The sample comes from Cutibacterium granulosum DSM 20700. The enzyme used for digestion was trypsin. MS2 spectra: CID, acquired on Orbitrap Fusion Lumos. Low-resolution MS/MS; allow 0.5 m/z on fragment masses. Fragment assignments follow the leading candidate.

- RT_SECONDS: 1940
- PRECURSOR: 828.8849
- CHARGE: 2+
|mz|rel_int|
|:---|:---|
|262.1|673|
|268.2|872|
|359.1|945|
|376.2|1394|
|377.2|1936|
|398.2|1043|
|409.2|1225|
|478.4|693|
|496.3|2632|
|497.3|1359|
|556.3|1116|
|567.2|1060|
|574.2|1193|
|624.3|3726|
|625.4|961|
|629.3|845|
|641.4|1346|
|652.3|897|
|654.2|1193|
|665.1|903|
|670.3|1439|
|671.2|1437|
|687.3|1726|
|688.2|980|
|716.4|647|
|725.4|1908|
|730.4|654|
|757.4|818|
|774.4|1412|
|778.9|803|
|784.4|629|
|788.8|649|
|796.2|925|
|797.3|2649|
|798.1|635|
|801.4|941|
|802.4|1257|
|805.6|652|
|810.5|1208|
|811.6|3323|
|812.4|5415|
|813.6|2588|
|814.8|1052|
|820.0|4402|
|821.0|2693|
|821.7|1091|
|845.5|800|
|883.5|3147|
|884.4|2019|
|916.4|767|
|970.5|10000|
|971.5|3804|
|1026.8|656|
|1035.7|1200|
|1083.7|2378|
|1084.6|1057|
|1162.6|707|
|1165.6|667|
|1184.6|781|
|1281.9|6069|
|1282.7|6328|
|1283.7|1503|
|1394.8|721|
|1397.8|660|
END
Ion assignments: [(409.2, "y3 +YAR"), (496.3, "y4 +S"), (567.2, "y5 +A"), (624.3, "y6 +G"), (725.4, "y7 +T"), (812.4, "y8 +S"), (883.5, "y9 +A"), (970.5, "y10 +S"), (1083.7, "y11 +L"), (1184.6, "y12 +T"), (1281.9, "y13 +P"), (641.4, "y13++"), (262.1, "b2 +M(ox)N"), (376.2, "b3 +N"), (574.2, "b5 +PT"), (687.3, "b6 +L"), (774.4, "b7 +S"), (845.5, "b8 +A"), (478.4, "y4-H2O"), (359.1, "b3-NH3"), (556.3, "b5-H2O"), (670.3, "b6-NH3"), (757.4, "b7-NH3"), (1394.8, "b14-NH3"), (820.0, "prec-H2O++"), (625.4, "y6 iso1"), (688.2, "b6 iso1"), (813.6, "y8 iso1"), (884.4, "y9 iso1"), (971.5, "y10 iso1"), (1084.6, "y11 iso1")]
Interpretation: M(ox)NNPTLSASTGASYAR, 0.99
Modifications: oxidation on M1; Formula: C67H109N21O26S; Matched intensity: 62%; Bond coverage: 12 of 15; Protein: 3-oxoacyl-[acyl-carrier-protein] synthase 3 (H641_00814, U1FFC8); Observed mass: 1655.755 Da; Order not fixed by the main ion series: M1-N2, Y14-R16